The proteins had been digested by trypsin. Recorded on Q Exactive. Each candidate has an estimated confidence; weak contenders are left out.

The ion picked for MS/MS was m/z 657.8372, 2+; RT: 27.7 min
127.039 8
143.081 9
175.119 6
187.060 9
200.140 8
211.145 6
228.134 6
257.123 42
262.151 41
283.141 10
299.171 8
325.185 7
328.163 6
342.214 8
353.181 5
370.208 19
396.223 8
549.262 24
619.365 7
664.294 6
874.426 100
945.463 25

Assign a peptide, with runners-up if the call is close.
- AANLAPLDTADSR	firm, 99%

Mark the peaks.
874.43 → y8
257.12 → b3
262.15 → y2
945.46 → y9
549.26 → y5
370.21 → b4
143.08 → b2
396.22 → internal NLAP
200.14 → internal NL-CO
299.17 → internal ANL
342.21 → a4
211.15 → internal PL
664.29 → y6
228.13 → internal NL
175.12 → y1
353.18 → b4-NH3

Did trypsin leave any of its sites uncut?
No site was missed.